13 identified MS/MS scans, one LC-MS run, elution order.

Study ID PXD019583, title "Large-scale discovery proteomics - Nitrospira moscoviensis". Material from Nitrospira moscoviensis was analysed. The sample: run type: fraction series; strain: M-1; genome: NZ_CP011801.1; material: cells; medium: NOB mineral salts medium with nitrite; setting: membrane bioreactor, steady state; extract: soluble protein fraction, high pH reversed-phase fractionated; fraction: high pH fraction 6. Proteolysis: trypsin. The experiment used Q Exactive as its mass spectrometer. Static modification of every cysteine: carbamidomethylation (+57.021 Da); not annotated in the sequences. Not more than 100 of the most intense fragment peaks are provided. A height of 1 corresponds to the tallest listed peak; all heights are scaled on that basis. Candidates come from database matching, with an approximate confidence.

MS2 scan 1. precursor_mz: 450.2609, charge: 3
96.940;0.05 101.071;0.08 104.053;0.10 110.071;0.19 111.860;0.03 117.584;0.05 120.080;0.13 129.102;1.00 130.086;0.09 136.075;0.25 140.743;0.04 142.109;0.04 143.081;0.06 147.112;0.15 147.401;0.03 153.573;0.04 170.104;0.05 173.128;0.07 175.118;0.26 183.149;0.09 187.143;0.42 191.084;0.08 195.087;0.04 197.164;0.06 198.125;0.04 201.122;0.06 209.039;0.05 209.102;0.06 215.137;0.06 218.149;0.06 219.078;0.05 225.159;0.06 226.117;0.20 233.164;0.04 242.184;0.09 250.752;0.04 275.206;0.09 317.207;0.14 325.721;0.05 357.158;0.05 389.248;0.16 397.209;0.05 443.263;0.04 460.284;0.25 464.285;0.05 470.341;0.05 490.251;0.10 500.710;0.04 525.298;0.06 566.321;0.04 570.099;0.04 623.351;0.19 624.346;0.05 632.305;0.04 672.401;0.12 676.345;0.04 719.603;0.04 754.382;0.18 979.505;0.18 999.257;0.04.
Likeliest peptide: KLKPQMYATIR (99%)
PTMs: none
Precursor error: -6.5 ppm
Cleavages seen: 7 of 10
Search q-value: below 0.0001
Neutral mass: 1347.761 Da
Identified fragments: 175.118 -> y1+, 389.248 -> y3+, 460.284 -> y4+, 623.351 -> y5+, 754.382 -> y6+, 979.505 -> y8+, 490.251 -> y8++, 242.184 -> b2+, 443.263 -> y4-NH3+, 225.159 -> b2-NH3+, 357.158 -> int(PQM), 101.071 -> Imm-Q, 104.053 -> Imm-M, 136.075 -> Imm-Y

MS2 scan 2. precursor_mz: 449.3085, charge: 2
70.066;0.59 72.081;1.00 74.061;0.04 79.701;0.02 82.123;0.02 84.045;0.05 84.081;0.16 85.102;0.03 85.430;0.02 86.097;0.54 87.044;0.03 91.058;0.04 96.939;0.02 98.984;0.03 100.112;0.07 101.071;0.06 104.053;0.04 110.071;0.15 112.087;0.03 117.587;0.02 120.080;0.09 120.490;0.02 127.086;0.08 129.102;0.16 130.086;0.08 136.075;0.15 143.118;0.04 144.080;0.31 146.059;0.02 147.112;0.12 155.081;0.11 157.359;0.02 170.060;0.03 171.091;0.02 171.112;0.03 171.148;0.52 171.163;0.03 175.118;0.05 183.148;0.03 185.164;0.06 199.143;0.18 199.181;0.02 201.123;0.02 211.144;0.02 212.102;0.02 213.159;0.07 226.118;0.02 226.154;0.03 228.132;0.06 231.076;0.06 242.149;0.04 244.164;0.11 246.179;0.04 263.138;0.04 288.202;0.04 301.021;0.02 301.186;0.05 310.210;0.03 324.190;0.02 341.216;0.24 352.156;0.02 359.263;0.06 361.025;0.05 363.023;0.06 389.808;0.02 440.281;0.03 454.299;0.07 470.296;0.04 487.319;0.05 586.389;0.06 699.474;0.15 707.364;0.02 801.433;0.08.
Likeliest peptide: VVLVQLVK (99%)
PTMs: none
Precursor error: -3.8 ppm
Cleavages seen: 6 of 7
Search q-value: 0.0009
Neutral mass: 896.602 Da
Identified fragments: 147.112 -> y1+, 246.179 -> y2+, 359.263 -> y3+, 487.319 -> y4+, 244.164 -> y4++, 586.389 -> y5+, 699.474 -> y6+, 199.143 -> b2+, 129.102 -> y1-H2O+, 130.086 -> y1-NH3+, 470.296 -> y4-NH3+, 171.148 -> a2+, 185.164 -> int(VL-CO), 213.159 -> int(VL), 228.132 -> int(VQ), 242.149 -> int(QL), 341.216 -> int(LVQ), 440.281 -> int(VLVQ), 454.299 -> int(LVQL), 72.081 -> Imm-V, 84.045 -> Imm-Q-NH3, 84.081 -> Imm-K-NH3, 86.097 -> Imm-L/I, 101.071 -> Imm-Q

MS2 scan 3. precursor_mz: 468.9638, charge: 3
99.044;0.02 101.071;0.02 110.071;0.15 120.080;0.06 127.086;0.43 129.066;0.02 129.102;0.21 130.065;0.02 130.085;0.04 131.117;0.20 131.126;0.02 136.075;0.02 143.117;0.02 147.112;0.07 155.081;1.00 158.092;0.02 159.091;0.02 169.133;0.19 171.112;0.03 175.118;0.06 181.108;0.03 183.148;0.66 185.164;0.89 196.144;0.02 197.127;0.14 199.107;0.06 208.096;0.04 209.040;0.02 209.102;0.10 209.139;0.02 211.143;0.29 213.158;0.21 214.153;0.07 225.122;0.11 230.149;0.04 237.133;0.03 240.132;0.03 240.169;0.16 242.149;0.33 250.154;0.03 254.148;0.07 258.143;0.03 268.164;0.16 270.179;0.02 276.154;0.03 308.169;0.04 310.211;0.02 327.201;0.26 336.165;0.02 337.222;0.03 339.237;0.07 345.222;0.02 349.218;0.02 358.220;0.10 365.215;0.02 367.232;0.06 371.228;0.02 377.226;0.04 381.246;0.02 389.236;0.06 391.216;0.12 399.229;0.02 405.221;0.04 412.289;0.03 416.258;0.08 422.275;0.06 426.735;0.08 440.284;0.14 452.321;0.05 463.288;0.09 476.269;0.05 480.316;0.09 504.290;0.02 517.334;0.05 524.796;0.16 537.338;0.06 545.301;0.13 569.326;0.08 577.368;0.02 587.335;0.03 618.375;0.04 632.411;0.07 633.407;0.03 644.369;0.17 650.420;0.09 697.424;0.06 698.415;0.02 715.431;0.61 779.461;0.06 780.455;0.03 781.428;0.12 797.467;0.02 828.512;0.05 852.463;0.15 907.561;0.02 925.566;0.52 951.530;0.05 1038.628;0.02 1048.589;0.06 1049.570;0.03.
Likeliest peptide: IVGPIPLPTKIEK (99%)
PTMs: none
Precursor error: -4.0 ppm
Cleavages seen: 11 of 12
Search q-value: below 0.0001
Neutral mass: 1403.870 Da
Identified fragments: 147.112 -> y1+, 276.154 -> y2+, 389.236 -> y3+, 517.334 -> y4+, 618.375 -> y5+, 715.431 -> y6+, 358.220 -> y6++, 828.512 -> y7+, 925.566 -> y8+, 463.288 -> y8++, 213.158 -> b2+, 270.179 -> b3+, 367.232 -> b4+, 480.316 -> b5+, 577.368 -> b6+, 129.102 -> y1-H2O+, 130.085 -> y1-NH3+, 258.143 -> y2-H2O+, 371.228 -> y3-H2O+, 697.424 -> y6-H2O+, 907.561 -> y8-H2O+, 349.218 -> b4-H2O+, 185.164 -> a2+, 339.237 -> a4+, 452.321 -> a5+, 254.148 -> int(VGP), 268.164 -> int(GPI), 327.201 -> int(PTK), 365.215 -> int(GPIP), 440.284 -> int(LPTK), 537.338 -> int(PLPTK), 569.326 -> int(PTKIE), 650.420 -> int(PLPTKI)

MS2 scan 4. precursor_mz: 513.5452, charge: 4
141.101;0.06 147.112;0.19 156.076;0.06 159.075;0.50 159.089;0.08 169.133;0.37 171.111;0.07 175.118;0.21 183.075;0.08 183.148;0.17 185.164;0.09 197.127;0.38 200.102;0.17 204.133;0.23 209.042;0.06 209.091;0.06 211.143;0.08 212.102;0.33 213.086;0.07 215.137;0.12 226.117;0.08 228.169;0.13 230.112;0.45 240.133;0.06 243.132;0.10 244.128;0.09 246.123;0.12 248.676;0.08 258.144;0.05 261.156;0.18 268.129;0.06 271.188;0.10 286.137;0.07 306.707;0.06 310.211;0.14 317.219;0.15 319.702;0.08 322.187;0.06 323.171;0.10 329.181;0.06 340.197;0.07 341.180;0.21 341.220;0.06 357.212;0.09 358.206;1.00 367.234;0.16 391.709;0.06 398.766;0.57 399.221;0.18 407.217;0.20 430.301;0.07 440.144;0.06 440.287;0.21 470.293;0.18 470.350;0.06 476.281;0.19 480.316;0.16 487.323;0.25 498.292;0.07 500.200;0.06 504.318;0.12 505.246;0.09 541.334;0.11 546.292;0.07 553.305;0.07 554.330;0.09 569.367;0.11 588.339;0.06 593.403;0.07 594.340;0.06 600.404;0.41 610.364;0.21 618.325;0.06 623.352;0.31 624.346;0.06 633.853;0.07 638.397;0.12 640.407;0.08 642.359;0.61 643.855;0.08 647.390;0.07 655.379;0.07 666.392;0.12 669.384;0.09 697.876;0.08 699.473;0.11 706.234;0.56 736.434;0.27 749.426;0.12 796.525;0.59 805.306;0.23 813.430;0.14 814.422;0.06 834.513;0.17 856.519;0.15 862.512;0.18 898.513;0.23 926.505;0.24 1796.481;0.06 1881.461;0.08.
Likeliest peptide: VKELVAQPIRDAIM[Oxidation]IPNK (99%)
PTMs: oxidation on M14
Precursor error: -4.5 ppm
Cleavages seen: 10 of 17
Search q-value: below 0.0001
Neutral mass: 2050.152 Da
Identified fragments: 147.112 -> y1+, 261.156 -> y2+, 358.206 -> y3+, 618.325 -> y5+, 642.359 -> y11++, 228.169 -> b2+, 357.212 -> b3+, 470.293 -> b4+, 569.367 -> b5+, 640.407 -> b6+, 244.128 -> y2-NH3+, 340.197 -> y3-H2O+, 341.180 -> y3-NH3+, 554.330 -> y5-CH4SO+, 633.853 -> y11-NH3++, 697.876 -> y12-NH3++, 211.143 -> b2-NH3+

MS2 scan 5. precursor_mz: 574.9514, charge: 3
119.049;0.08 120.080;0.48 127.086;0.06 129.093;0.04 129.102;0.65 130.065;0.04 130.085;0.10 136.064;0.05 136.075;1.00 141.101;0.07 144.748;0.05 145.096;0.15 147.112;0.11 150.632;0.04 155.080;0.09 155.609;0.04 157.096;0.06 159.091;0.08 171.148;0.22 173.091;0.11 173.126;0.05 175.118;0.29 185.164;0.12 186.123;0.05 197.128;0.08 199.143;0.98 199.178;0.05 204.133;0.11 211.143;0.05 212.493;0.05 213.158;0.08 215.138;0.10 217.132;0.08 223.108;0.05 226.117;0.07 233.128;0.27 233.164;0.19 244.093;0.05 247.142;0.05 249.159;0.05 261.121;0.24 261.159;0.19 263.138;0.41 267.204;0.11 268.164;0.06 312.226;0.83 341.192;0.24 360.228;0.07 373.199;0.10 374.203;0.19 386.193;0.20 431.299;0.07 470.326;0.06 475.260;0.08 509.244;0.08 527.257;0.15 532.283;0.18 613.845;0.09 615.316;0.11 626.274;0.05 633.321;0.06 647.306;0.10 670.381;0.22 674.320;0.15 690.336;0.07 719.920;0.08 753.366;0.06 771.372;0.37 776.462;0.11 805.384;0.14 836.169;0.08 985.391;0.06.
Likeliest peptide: GVPYLTASYPFADHGK (90%)
PTMs: none
Precursor error: -5.2 ppm
Cleavages seen: 7 of 15
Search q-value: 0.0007
Neutral mass: 1721.832 Da
Identified fragments: 147.112 -> y1+, 204.133 -> y2+, 341.192 -> y3+, 527.257 -> y5+, 674.320 -> y6+, 771.372 -> y7+, 386.193 -> y7++, 157.096 -> b2+, 130.085 -> y1-NH3+, 186.123 -> y2-H2O+, 509.244 -> y5-H2O+, 753.366 -> y7-H2O+, 129.102 -> a2+, 374.203 -> int(PYL), 633.321 -> int(PYLTAS), 120.080 -> Imm-F, 136.075 -> Imm-Y

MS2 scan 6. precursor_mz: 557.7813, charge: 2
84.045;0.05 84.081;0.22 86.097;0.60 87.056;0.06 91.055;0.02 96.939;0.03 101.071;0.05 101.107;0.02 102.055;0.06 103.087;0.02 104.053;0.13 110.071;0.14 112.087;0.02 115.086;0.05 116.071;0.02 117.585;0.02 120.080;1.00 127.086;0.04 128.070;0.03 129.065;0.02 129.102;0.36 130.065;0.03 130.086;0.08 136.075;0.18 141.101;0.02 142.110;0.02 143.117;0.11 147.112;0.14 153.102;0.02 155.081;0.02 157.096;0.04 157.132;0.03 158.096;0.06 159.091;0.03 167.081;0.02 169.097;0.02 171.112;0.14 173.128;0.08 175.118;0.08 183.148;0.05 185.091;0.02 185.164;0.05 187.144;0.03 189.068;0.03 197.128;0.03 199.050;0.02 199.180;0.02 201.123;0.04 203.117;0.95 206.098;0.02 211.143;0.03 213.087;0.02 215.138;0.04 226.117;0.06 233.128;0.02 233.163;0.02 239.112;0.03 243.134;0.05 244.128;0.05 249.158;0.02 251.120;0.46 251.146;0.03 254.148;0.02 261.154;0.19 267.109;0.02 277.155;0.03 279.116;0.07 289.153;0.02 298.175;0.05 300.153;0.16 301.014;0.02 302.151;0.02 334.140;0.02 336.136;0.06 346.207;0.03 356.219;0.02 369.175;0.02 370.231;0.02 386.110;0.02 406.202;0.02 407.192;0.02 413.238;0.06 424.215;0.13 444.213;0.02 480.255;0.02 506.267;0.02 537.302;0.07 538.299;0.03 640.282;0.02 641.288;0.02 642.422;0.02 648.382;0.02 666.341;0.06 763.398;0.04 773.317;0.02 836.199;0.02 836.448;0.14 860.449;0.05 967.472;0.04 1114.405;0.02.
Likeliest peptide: FMGLELYNK (99%)
PTMs: none
Precursor error: -4.3 ppm
Cleavages seen: 7 of 8
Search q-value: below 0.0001
Neutral mass: 1113.548 Da
Identified fragments: 147.112 -> y1+, 261.154 -> y2+, 424.215 -> y3+, 537.302 -> y4+, 666.341 -> y5+, 836.448 -> y7+, 279.116 -> b2+, 336.136 -> b3+, 129.102 -> y1-H2O+, 130.086 -> y1-NH3+, 244.128 -> y2-NH3+, 407.192 -> y3-NH3+, 251.120 -> a2+, 143.117 -> int(GL-CO), 171.112 -> int(GL), 189.068 -> int(MG), 215.138 -> int(LE-CO), 243.134 -> int(LE), 249.158 -> int(LY-CO), 277.155 -> int(LY), 300.153 -> int(GLE), 302.151 -> int(MGL), 356.219 -> int(LEL), 413.238 -> int(GLEL), 84.045 -> Imm-E-H2O, 84.081 -> Imm-K-NH3, 86.097 -> Imm-L/I, 87.056 -> Imm-N, 101.107 -> Imm-K, 102.055 -> Imm-E, 104.053 -> Imm-M, 120.080 -> Imm-F, 136.075 -> Imm-Y

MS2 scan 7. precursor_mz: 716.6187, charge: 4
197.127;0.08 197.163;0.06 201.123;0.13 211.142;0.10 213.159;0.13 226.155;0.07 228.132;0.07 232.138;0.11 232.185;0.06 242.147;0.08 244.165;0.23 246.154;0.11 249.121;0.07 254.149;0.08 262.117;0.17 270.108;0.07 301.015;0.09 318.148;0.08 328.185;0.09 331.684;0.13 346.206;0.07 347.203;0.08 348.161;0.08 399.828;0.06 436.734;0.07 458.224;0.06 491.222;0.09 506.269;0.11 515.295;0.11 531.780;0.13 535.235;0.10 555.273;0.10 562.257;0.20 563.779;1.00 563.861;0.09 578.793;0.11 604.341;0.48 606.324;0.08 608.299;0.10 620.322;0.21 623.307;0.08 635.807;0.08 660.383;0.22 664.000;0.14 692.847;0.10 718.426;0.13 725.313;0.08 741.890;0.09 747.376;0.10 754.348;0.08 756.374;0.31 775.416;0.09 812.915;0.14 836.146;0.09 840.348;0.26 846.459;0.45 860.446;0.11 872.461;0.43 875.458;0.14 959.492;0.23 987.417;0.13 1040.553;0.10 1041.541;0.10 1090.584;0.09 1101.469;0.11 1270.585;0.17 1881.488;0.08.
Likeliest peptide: KLM[Oxidation]GIVSEHDLLGALDDGHELGTVTAR (90%)
PTMs: oxidation on M3
Precursor error: -3.1 ppm
Cleavages seen: 11 of 26
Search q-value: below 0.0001
Neutral mass: 2862.446 Da
Identified fragments: 246.154 -> y2+, 347.203 -> y3+, 604.341 -> y6+, 846.459 -> y8+, 1040.553 -> y10+, 1270.585 -> y12+, 635.807 -> y12++, 756.374 -> y15++, 812.915 -> y16++, 664.000 -> y19+++, 506.269 -> b9++, 563.779 -> b10++, 620.322 -> b11++, 747.376 -> y15-H2O++, 860.446 -> y17-H2O++, 555.273 -> b10-NH3++, 242.147 -> int(LGA), 318.148 -> int(LM[Oxidation]G)

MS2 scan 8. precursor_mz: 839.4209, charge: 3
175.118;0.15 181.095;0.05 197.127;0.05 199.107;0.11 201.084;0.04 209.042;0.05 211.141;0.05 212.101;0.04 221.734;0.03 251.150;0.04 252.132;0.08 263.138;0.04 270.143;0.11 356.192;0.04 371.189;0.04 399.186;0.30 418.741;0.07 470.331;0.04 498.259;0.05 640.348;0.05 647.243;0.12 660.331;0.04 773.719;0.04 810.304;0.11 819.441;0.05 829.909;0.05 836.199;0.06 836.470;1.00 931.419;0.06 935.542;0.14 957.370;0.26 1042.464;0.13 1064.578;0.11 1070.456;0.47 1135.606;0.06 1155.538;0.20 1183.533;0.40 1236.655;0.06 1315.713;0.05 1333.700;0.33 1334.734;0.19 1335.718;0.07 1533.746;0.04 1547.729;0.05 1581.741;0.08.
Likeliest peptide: MRDEDYFLIPTAEVPVTNLHR (99%)
PTMs: none
Precursor error: -4.8 ppm
Cleavages seen: 12 of 20
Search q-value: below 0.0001
Neutral mass: 2515.241 Da
Identified fragments: 175.118 -> y1+, 640.348 -> y5+, 836.470 -> y7+, 418.741 -> y7++, 935.542 -> y8+, 1064.578 -> y9+, 1135.606 -> y10+, 1236.655 -> y11+, 1333.700 -> y12+, 647.243 -> b5+, 810.304 -> b6+, 957.370 -> b7+, 1070.456 -> b8+, 1183.533 -> b9+, 1581.741 -> b13+, 819.441 -> y7-NH3+, 1315.713 -> y12-H2O+, 270.143 -> b2-H2O+, 1042.464 -> a8+, 1155.538 -> a9+, 181.095 -> int(PT-H2O), 197.127 -> int(VP), 199.107 -> int(PT), 201.084 -> int(AE), 211.141 -> int(IP), 251.150 -> int(LH), 399.186 -> int(PTAE)

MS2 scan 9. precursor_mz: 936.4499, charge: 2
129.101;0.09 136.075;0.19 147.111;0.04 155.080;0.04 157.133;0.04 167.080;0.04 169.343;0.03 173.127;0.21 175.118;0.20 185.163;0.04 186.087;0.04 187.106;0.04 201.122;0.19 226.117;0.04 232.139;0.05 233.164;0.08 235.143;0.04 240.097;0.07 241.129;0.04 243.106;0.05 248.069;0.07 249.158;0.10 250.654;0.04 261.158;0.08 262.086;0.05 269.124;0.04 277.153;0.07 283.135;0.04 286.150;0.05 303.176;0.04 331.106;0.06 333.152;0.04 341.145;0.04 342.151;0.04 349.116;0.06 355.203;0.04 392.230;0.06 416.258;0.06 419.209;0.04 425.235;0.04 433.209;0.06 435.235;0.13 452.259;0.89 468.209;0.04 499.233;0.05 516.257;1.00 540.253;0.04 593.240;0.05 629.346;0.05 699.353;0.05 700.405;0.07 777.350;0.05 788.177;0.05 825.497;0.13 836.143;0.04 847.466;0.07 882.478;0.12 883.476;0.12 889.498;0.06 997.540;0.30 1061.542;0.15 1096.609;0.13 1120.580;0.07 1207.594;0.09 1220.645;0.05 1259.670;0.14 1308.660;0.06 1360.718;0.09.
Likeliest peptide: TVSCTYVGDFLIPPM[Oxidation]R (90%)
PTMs: oxidation on M15
Precursor error: -5.6 ppm
Cleavages seen: 7 of 15
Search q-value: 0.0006
Neutral mass: 1870.885 Da
Identified fragments: 175.118 -> y1+, 419.209 -> y3+, 516.257 -> y4+, 629.346 -> y5+, 889.498 -> y7+, 1061.542 -> y9+, 201.122 -> b2+, 452.259 -> y4-CH4SO+, 499.233 -> y4-NH3+, 825.497 -> y7-CH4SO+, 997.540 -> y9-CH4SO+, 1096.609 -> y10-CH4SO+, 1259.670 -> y11-CH4SO+, 1360.718 -> y12-CH4SO+, 173.127 -> a2+, 331.106 -> int(SCT-H2O), 349.116 -> int(SCT), 433.209 -> int(GDFL), 136.075 -> Imm-Y

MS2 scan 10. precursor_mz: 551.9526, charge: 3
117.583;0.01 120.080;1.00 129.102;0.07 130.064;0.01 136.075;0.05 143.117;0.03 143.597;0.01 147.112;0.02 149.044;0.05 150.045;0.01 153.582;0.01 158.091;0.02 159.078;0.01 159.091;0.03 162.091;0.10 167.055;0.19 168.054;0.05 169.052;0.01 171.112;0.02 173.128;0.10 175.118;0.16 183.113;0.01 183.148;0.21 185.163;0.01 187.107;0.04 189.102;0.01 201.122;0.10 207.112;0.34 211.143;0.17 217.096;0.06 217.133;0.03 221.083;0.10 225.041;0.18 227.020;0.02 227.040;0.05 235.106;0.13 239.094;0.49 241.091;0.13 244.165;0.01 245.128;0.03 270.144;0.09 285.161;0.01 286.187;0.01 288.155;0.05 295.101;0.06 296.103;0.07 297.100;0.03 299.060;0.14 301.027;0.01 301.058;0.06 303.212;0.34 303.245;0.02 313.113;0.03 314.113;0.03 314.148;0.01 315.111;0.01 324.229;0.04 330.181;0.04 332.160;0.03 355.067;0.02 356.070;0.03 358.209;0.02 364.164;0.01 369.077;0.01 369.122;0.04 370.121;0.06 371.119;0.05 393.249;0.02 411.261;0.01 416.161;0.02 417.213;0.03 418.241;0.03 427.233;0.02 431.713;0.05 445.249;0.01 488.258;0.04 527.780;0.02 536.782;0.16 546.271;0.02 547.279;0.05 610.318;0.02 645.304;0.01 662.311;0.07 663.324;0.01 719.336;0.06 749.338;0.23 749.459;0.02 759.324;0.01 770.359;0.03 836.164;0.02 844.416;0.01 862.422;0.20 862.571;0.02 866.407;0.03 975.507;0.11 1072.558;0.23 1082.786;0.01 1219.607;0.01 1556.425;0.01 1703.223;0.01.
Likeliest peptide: FSLSFPLLSDEDKR (99%)
PTMs: none
Precursor error: -3.0 ppm
Cleavages seen: 11 of 13
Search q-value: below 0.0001
Neutral mass: 1652.836 Da
Identified fragments: 175.118 -> y1+, 303.212 -> y2+, 418.241 -> y3+, 547.279 -> y4+, 662.311 -> y5+, 749.338 -> y6+, 862.422 -> y7+, 431.713 -> y7++, 975.507 -> y8+, 488.258 -> y8++, 1072.558 -> y9+, 536.782 -> y9++, 610.318 -> y10++, 235.106 -> b2+, 158.091 -> y1-NH3+, 286.187 -> y2-NH3+, 143.597 -> y2-NH3++, 844.416 -> y7-H2O+, 527.780 -> y9-H2O++, 217.096 -> b2-H2O+, 330.181 -> b3-H2O+, 417.213 -> b4-H2O+, 207.112 -> a2+, 546.271 -> parent-NH3+++, 173.128 -> int(SL-CO), 183.113 -> int(SL-H2O), 183.148 -> int(PL-CO), 201.122 -> int(SL), 211.143 -> int(PL), 217.133 -> int(FP-CO), 245.128 -> int(FP), 270.144 -> int(SLS-H2O), 288.155 -> int(SLS), 314.148 -> int(SFP-H2O), 324.229 -> int(PLL), 332.160 -> int(SFP), 358.209 -> int(FPL), 411.261 -> int(PLLS), 120.080 -> Imm-F

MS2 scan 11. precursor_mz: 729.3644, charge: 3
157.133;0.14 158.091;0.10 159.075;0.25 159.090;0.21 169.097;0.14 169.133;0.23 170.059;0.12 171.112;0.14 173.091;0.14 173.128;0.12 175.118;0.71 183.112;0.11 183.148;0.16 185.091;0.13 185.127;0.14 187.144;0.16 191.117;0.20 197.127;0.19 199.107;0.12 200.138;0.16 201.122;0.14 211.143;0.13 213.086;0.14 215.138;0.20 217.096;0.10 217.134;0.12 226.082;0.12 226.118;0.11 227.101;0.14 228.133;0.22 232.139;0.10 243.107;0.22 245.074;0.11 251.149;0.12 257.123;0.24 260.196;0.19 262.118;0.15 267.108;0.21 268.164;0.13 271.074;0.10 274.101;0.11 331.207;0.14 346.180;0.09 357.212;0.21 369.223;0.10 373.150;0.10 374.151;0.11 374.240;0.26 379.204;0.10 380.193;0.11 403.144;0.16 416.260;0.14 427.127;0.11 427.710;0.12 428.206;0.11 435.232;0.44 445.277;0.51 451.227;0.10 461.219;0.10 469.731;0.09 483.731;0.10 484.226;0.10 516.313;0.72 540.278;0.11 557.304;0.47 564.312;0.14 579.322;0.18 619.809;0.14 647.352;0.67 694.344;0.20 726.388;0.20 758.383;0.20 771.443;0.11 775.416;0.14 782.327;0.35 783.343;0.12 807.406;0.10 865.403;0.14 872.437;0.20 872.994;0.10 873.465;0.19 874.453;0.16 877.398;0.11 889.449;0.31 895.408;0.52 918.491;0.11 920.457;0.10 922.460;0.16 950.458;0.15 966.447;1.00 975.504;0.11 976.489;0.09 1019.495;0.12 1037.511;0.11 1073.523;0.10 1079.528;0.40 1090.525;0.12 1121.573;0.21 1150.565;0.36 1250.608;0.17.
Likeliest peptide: TGDEIEHLALAFNQMAANLK (99%)
PTMs: none
Precursor error: -5.7 ppm
Cleavages seen: 15 of 19
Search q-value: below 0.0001
Neutral mass: 2185.071 Da
Identified fragments: 260.196 -> y2+, 374.240 -> y3+, 445.277 -> y4+, 516.313 -> y5+, 647.352 -> y6+, 775.416 -> y7+, 889.449 -> y8+, 159.075 -> b2+, 274.101 -> b3+, 403.144 -> b4+, 782.327 -> b7+, 895.408 -> b8+, 966.447 -> b9+, 483.731 -> b9++, 1079.528 -> b10+, 540.278 -> b10++, 1150.565 -> b11+, 357.212 -> y3-NH3+, 758.383 -> y7-NH3+, 872.437 -> y8-NH3+, 1019.495 -> y9-NH3+, 1090.525 -> y10-NH3+, 877.398 -> b8-H2O+, 257.123 -> int(AAN), 380.193 -> int(IEH), 451.227 -> int(EHLA)

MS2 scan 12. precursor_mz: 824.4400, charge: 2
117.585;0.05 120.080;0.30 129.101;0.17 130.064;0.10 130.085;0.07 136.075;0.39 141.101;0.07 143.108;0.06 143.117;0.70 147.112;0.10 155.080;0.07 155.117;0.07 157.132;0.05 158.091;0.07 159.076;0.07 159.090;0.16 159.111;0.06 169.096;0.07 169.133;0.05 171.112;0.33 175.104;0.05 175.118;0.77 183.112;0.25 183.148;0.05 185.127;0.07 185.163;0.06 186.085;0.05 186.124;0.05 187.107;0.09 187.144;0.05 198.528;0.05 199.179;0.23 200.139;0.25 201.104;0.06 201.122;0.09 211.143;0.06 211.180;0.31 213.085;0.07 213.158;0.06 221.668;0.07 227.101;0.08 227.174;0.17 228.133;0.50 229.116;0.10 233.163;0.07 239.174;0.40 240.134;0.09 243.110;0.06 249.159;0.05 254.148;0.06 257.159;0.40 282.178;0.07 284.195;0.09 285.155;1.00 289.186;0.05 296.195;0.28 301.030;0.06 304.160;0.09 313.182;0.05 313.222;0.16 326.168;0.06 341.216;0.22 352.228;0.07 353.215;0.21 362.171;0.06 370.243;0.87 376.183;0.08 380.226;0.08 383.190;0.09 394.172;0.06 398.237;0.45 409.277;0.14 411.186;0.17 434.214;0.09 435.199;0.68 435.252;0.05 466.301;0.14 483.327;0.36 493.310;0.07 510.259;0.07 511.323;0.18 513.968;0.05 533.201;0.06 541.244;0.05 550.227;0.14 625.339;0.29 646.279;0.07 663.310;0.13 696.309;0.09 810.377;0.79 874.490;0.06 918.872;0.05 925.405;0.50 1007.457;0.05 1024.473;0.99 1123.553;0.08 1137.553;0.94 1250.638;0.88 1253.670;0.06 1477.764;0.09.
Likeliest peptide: GIGGIIIVDFIDMER (99%)
PTMs: none
Precursor error: -2.9 ppm
Cleavages seen: 13 of 14
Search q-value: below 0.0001
Neutral mass: 1646.865 Da
Identified fragments: 175.118 -> y1+, 304.160 -> y2+, 435.199 -> y3+, 550.227 -> y4+, 663.310 -> y5+, 810.377 -> y6+, 925.405 -> y7+, 1024.473 -> y8+, 1137.553 -> y9+, 1250.638 -> y10+, 1477.764 -> y13+, 171.112 -> b2+, 228.133 -> b3+, 285.155 -> b4+, 398.237 -> b5+, 511.323 -> b6+, 158.091 -> y1-NH3+, 533.201 -> y4-NH3+, 646.279 -> y5-NH3+, 380.226 -> b5-H2O+, 493.310 -> b6-H2O+, 143.117 -> a2+, 200.139 -> a3+, 257.159 -> a4+, 370.243 -> a5+, 483.327 -> a6+, 185.163 -> int(IV-CO), 199.179 -> int(II-CO), 201.122 -> int(ID-CO), 213.158 -> int(IV), 227.174 -> int(II), 229.116 -> int(ID), 284.195 -> int(GII), 341.216 -> int(IGGI), 362.171 -> int(VDF), 376.183 -> int(DFI), 120.080 -> Imm-F

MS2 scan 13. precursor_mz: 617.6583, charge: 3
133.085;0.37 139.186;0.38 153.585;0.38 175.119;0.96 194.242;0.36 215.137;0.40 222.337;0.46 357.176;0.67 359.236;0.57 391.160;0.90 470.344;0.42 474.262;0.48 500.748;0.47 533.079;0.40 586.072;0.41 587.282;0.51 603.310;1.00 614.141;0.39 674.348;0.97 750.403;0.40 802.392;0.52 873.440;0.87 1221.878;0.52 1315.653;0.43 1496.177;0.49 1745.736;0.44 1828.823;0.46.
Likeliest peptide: FQDLLTIFAQAEDALR (99%)
PTMs: none
Precursor error: -2.3 ppm
Cleavages seen: 8 of 15
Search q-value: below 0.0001
Neutral mass: 1849.953 Da
Identified fragments: 175.119 -> y1+, 359.236 -> y3+, 474.262 -> y4+, 603.310 -> y5+, 674.348 -> y6+, 802.392 -> y7+, 873.440 -> y8+, 391.160 -> b3+, 215.137 -> int(LT), 357.176 -> int(QDL)